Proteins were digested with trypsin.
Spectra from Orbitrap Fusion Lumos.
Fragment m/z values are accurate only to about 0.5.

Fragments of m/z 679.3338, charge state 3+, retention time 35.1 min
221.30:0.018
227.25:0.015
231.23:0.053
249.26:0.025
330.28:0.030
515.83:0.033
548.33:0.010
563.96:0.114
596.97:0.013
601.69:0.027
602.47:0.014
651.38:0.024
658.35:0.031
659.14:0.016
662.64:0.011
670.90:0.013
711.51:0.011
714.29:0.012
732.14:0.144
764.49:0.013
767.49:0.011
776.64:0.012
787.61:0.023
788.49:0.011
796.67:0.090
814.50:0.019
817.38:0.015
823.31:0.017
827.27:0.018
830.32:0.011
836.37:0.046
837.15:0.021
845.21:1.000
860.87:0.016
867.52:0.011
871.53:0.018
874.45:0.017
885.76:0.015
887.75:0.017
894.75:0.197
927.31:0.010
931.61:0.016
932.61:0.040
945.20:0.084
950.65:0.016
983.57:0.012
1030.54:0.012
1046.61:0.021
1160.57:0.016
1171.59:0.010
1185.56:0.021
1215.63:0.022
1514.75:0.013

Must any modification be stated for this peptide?
None.

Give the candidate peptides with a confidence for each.
FTVPEFLGDRYYSNTAR [very strong]

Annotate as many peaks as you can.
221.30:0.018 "none"
227.25:0.015 "none"
231.23:0.053 "none"
249.26:0.025 "b(2)"
330.28:0.030 "none"
515.83:0.033 "y(8)++"
548.33:0.010 "none"
563.96:0.114 "y(14)+++"
596.97:0.013 "none"
601.69:0.027 "y(10)++"
602.47:0.014 "none"
651.38:0.024 "none"
658.35:0.031 "y(11)++"
659.14:0.016 "none"
662.64:0.011 "none"
670.90:0.013 "none"
711.51:0.011 "none"
714.29:0.012 "none"
732.14:0.144 "y(12)++"
764.49:0.013 "none"
767.49:0.011 "none"
776.64:0.012 "none"
787.61:0.023 "y(13)-H2O++"
788.49:0.011 "none"
796.67:0.090 "y(13)++"
814.50:0.019 "none"
817.38:0.015 "none"
823.31:0.017 "none"
827.27:0.018 "none"
830.32:0.011 "none"
836.37:0.046 "none"
837.15:0.021 "none"
845.21:1.000 "y(14)++ or b(14)++"
860.87:0.016 "none"
867.52:0.011 "none"
871.53:0.018 "none"
874.45:0.017 "none"
885.76:0.015 "none"
887.75:0.017 "none"
894.75:0.197 "y(15)++"
927.31:0.010 "none"
931.61:0.016 "none"
932.61:0.040 "none"
945.20:0.084 "y(16)++"
950.65:0.016 "none"
983.57:0.012 "none"
1030.54:0.012 "none"
1046.61:0.021 "none"
1160.57:0.016 "none"
1171.59:0.010 "none"
1185.56:0.021 "y(10)-NH3"
1215.63:0.022 "none"
1514.75:0.013 "none"

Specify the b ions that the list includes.
b2.

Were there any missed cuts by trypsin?
1, after R10.

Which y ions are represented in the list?
y8, y10, y11, y12, y13, y14, y15 and y16.